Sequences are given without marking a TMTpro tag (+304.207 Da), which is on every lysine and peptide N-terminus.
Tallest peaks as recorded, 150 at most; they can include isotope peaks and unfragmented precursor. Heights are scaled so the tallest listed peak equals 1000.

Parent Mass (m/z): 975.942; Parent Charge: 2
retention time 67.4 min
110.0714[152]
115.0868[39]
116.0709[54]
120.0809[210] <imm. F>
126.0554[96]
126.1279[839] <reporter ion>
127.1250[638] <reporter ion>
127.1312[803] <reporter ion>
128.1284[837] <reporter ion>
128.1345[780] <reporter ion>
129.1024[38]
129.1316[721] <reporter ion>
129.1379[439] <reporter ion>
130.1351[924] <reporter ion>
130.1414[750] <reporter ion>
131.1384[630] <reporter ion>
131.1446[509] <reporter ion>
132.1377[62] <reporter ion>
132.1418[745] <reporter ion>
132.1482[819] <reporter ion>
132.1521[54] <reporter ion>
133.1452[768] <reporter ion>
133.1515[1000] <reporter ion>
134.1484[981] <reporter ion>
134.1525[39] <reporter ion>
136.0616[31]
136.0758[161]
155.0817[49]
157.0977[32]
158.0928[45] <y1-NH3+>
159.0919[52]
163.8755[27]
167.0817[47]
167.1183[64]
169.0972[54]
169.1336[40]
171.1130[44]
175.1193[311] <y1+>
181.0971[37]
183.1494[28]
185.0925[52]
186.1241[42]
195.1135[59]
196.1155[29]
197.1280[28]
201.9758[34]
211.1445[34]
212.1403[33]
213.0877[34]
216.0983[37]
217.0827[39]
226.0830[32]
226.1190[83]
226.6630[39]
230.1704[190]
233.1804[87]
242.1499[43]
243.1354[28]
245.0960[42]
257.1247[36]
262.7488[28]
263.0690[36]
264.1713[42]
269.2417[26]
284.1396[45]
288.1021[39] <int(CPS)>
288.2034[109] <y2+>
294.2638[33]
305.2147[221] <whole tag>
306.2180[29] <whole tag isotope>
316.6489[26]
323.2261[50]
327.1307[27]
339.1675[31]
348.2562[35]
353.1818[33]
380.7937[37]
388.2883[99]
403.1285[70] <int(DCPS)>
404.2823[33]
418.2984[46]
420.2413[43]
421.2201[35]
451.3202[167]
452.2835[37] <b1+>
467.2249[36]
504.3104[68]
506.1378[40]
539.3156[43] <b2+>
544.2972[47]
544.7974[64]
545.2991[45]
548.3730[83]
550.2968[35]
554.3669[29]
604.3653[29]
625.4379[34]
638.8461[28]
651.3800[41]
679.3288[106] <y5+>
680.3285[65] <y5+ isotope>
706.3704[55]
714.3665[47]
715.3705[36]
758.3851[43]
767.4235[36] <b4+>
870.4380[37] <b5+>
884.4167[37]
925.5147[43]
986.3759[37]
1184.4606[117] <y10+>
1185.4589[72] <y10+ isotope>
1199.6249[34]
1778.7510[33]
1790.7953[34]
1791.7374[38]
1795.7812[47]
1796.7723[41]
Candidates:
- FSLDCPSCDMMELR - firm, 99%
Elemental formula: C75[13C]7H132N18[15N]2O26S4
Protein match: Cell division cycle and apoptosis regulator protein 1 (CCAR1, Q8IX12)
Species: Homo sapiens
Measured neutral mass: 1949.869 Da

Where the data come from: Sampled organism(s): Homo sapiens. Sample details: strain: LNCaP; material: nuclear lysate. Peptides were produced with trypsin as the protease. Peptides were fragmented with HCD and the spectra were recorded on Orbitrap Exploris 480.